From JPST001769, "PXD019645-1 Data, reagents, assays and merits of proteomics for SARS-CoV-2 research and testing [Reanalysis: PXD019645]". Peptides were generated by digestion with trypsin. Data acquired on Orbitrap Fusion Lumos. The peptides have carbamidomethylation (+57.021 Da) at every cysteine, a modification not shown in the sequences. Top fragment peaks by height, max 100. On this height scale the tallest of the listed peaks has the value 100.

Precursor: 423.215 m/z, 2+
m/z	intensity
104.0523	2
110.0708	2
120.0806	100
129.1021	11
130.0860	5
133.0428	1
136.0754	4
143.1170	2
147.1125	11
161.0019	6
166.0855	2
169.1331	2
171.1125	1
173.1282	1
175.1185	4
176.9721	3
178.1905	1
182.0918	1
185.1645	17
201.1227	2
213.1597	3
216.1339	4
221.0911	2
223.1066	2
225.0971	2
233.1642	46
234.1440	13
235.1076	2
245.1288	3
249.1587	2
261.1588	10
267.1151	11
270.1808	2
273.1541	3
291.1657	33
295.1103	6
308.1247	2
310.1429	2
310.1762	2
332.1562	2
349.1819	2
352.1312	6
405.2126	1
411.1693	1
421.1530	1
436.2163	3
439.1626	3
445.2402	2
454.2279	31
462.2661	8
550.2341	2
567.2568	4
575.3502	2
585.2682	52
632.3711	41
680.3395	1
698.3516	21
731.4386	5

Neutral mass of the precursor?
The calculation (m/z − 1.00728) × 2 returns 844.415 Da.

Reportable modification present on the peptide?
No, nothing to report.

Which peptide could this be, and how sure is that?
FLMYGSK, 99%

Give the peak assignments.
  104.0523 immonium M
  120.0806 immonium F
  129.1021 y1-18
  130.0860 y1-17
  136.0754 immonium Y
  147.1125 y1
  216.1339 y2-18
  221.0911 int. YG
  233.1642 a2
  234.1440 y2
  245.1288 int. LM
  261.1588 b2
  267.1151 int. MY-28
  273.1541 y3-18
  291.1657 y3
  295.1103 int. MY
  308.1247 int. YGS
  352.1312 int. MYG
  436.2163 y4-18
  439.1626 int. MYGS
  454.2279 y4
  567.2568 y5-18
  585.2682 y5
  680.3395 y6-18
  698.3516 y6

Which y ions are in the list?
y1, y2, y3, y4, y5 and y6.

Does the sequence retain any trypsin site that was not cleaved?
None.